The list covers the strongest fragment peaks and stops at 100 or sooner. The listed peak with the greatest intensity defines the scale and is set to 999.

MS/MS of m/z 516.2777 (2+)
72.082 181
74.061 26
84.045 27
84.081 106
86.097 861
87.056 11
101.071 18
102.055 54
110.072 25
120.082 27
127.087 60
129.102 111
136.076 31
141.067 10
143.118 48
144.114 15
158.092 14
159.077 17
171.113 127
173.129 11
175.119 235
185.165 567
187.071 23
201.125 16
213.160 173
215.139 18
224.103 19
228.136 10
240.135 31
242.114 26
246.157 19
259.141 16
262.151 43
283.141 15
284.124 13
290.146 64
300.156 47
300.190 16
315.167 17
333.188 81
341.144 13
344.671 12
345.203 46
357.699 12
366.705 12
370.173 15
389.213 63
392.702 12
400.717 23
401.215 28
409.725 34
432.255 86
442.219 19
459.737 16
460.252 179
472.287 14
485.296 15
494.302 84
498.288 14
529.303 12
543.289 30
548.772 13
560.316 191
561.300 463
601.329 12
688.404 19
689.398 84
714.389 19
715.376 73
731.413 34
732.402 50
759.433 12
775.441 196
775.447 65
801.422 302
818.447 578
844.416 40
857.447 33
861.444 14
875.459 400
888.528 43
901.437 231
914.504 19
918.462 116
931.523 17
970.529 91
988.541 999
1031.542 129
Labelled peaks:
175.119 → y1 +R
290.146 → y2 +D
389.213 → y3 +V
460.252 → y4 +A
561.300 → y5 +T
732.402 → y6 +K(carb)
366.705 → y6 2+
861.444 → y7 +E
918.462 → y8 +G
459.737 → y8 2+
171.113 → b2 +IG
300.156 → b3 +E
158.092 → y1-NH3
543.289 → y5-H2O
714.389 → y6-H2O
715.376 → y6-NH3
357.699 → y6-H2O 2+
844.416 → y7-NH3
901.437 → y8-NH3
143.118 → a2
72.082 → V immonium
74.061 → T immonium
84.045 → E-H2O immonium
86.097 → L/I immonium
102.055 → E immonium
Proposed sequence: IGEK(carb)TAVDR (probable)
Modified residues: carbamylation on K4
Theoretical neutral mass: 1030.5407 Da
Precursor mass error: +0.1 ppm
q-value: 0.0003
Order not shown by the fragments: none

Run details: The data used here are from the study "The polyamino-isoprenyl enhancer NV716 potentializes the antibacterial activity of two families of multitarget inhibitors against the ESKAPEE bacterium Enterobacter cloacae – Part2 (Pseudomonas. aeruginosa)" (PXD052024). In terms of species, the sample is from Pseudomonas aeruginosa BWHPSA046. Sample details: strain: PAO1; material: total cell lysate; extract: streptavidin enrichment of desthiobiotin-clicked proteins. Protease: trypsin. Instrument of acquisition: Q Exactive Plus. The software merged each recognised isotope cluster into one peak at charge 1.